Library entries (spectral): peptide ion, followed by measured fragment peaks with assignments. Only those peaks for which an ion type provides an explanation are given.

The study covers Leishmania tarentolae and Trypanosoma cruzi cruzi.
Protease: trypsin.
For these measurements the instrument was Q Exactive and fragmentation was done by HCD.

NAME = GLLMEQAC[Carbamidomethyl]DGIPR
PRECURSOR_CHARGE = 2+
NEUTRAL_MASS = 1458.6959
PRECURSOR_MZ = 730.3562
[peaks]
101.071[4] "immonium Q"
104.053[9] "immonium M"
143.118[32] "a2"
171.113[41] "b2"
175.119[13] "y1"
217.137[19] "LM-28 internal"
227.176[2] "LL internal"
233.096[4] "ME-28 internal"
240.098[4] "EQ-18 internal"
245.132[11] "LM internal"
254.161[2] "y2-18"
255.146[7] "y2-17"
258.108[5] "EQ internal"
261.091[13] "ME internal"
272.172[100] "y2"
284.197[74] "b3"
374.173[6] "LME internal"
385.253[6] "y3"
389.149[7] "MEQ internal"
415.240[5] "b4"
442.278[40] "y4"
502.235[2] "LMEQ internal"
516.286[5] "a5"
544.281[3] "b5"
557.306[12] "y5"
717.336[32] "y6"
788.373[50] "y7"
898.413[5] "y8-18"
899.407[11] "y8-17"
916.432[45] "y8"
1027.463[6] "y9-18"
1045.474[66] "y9"
1159.490[2] "y10-17"
1176.516[47] "y10"
1289.608[6] "y11"
Est. probability: 99%

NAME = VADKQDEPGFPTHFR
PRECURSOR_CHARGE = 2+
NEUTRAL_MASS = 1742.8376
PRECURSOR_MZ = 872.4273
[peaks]
143.118[4] "a2"
171.113[7] "b2"
175.119[15] "y1"
244.129[27] "DK internal"
286.140[8] "b3"
315.167[5] "ADK internal"
322.189[10] "y2"
372.189[6] "DKQ internal"
373.136[4] "QDE internal"
414.235[7] "b4"
459.243[6] "y3"
487.217[4] "DKQD internal"
501.231[4] "KQDE internal"
524.281[11] "b5-18"
525.274[4] "b5-17"
542.295[18] "b5"
560.296[4] "y4"
640.318[4] "y5-17"
657.343[49] "y5"
729.856[6] "y12^2+"
768.362[3] "b7-18"
769.343[4] "b7-17"
786.365[19] "b7"
804.414[7] "y6"
814.376[2] "y14-17^2+"
822.897[4] "y14^2+"
861.437[7] "y7"
863.916[4] "parent-17^2+"
941.458[5] "y8-17"
958.490[100] "y8"
1069.518[7] "y9-18"
1185.530[3] "y10-17"
1202.558[40] "y10"
1313.584[8] "y11-17"
1330.617[27] "y11"
Est. probability: 99%

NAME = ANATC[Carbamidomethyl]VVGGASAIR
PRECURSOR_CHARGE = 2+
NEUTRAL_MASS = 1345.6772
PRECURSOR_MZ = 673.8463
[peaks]
133.043[5] "immonium C(cam)"
145.097[3] "AT-28 internal"
158.092[5] "a2"
169.061[10] "b2-17"
173.092[6] "AT internal"
175.119[27] "y1"
186.087[54] "b2"
232.111[7] "C[Carbamidomethyl]V-28 internal"
240.097[4] "b3-17"
257.124[29] "b3"
260.106[8] "C[Carbamidomethyl]V internal"
262.085[9] "TC[Carbamidomethyl] internal"
269.124[4] "NAT-18 internal"
287.134[3] "NAT internal"
315.111[4] "ATC[Carbamidomethyl]-18 internal"
333.122[4] "ATC[Carbamidomethyl] internal"
340.161[12] "b4-18"
341.145[6] "b4-17"
358.171[11] "b4"
359.240[4] "y3"
361.153[6] "TC[Carbamidomethyl]V internal"
432.191[4] "ATC[Carbamidomethyl]V internal"
446.272[9] "y4"
500.193[5] "b5-18"
501.179[4] "b5-17"
517.309[5] "y5"
518.203[4] "b5"
574.330[20] "y6"
600.242[5] "b6-17"
614.323[4] "y7-17"
617.271[5] "b6"
631.352[99] "y7"
699.315[3] "b7-17"
730.421[100] "y8"
829.488[46] "y9"
972.490[3] "y10-17"
989.520[49] "y10"
1090.568[27] "y11"
1161.601[12] "y12"
Est. probability: 99%

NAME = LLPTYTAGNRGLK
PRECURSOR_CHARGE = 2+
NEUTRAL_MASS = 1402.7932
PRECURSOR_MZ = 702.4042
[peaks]
129.103[32] "y1-18"
130.087[12] "y1-17"
136.076[31] "immonium Y"
147.113[27] "y1"
199.181[100] "a2"
227.175[40] "b2"
317.218[8] "y3"
344.161[20] "PTY-18 internal"
362.172[13] "PTY internal"
589.321[15] "y11^2+"
627.364[9] "y6-17"
644.382[29] "y6"
715.423[36] "y7"
816.468[62] "y8"
979.534[62] "y9"
1080.592[37] "y10"
1177.629[71] "y11"
Est. probability: 99%

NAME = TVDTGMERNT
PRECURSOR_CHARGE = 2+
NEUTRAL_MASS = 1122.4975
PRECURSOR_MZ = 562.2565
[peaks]
84.045[2] "immonium E-18"
173.129[100] "a2"
201.124[23] "b2"
217.081[2] "y2-17"
316.151[5] "b3"
390.209[4] "y3"
519.252[3] "y4"
650.295[2] "y5"
707.315[8] "y6"
808.368[10] "y7"
905.376[5] "y8-18"
923.388[33] "y8"
Est. probability: 99%

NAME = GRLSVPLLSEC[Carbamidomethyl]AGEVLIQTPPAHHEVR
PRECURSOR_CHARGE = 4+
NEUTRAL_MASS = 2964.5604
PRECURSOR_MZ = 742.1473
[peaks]
211.145[18] "PL internal"
217.082[9] "SE internal"
227.176[7] "LL internal"
232.075[7] "C[Carbamidomethyl]A internal"
242.150[9] "IQ internal"
258.108[8] "AGE internal"
274.187[15] "y2"
286.140[17] "GEV internal"
305.687[21] "b6^2+"
357.178[6] "AGEV internal"
377.112[6] "SEC[Carbamidomethyl] internal"
399.223[10] "GEVL internal"
414.246[6] "b4"
418.139[9] "EC[Carbamidomethyl]AG internal"
418.771[10] "b8^2+"
423.222[6] "y7^2+"
453.283[6] "b9-18^2+"
462.286[6] "b9^2+"
471.749[30] "y8^2+"
485.318[10] "a5"
513.316[57] "b5"
522.277[9] "y9^2+"
540.293[14] "y4"
577.792[7] "y10-17^2+"
586.302[6] "y10^2+"
642.844[11] "y11^2+"
677.345[8] "y5"
695.459[14] "a7"
699.387[17] "y12^2+"
723.452[83] "b7"
748.922[9] "y13^2+"
749.423[9] "y13^2+ iso1"
808.540[13] "a8"
836.537[47] "b8"
841.953[22] "y15^2+"
845.438[16] "y7"
877.469[11] "y16^2+"
905.558[9] "b9-18"
923.570[17] "b9"
942.491[100] "y8"
957.486[12] "y17^2+"
1024.618[6] "a10"
1043.542[34] "y9"
1052.610[19] "b10"
1065.518[10] "y19^2+"
1154.578[7] "y10-17"
1171.598[31] "y10"
1284.684[20] "y11"
1397.766[7] "y12"
1469.746[7] "b14"
Est. probability: 99%